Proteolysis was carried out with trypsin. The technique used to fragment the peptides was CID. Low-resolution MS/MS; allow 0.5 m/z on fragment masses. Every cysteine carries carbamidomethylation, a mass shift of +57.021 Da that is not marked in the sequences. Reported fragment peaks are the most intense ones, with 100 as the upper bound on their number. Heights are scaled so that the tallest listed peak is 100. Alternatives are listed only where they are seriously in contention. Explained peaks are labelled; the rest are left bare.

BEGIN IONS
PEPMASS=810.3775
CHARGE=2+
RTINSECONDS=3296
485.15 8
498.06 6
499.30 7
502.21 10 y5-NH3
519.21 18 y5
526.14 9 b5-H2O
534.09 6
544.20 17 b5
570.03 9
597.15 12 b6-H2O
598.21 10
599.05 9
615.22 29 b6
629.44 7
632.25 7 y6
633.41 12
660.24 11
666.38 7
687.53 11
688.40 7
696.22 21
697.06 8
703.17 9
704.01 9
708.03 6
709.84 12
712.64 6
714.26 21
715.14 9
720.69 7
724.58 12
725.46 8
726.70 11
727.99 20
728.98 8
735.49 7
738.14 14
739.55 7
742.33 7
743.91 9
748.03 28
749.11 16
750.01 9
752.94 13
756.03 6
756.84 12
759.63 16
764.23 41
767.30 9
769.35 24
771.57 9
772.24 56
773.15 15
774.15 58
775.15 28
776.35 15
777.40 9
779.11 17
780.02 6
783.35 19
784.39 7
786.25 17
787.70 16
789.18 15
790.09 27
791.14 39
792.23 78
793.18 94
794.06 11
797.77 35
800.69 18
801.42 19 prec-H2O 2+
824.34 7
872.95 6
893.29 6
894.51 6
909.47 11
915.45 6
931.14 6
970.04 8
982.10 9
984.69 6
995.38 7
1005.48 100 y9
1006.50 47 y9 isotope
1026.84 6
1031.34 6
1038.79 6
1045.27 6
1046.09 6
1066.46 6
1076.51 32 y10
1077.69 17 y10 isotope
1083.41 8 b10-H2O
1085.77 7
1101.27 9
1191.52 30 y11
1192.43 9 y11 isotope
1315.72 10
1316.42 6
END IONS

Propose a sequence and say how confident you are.
  LDAEDAPM(ox)EIDVSAK [99%]

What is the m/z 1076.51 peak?
m/z 1076.51 is due to y10, that is, the last 10 residues (APMEIDVSAK), charge 1+.

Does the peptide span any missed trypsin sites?
There are none.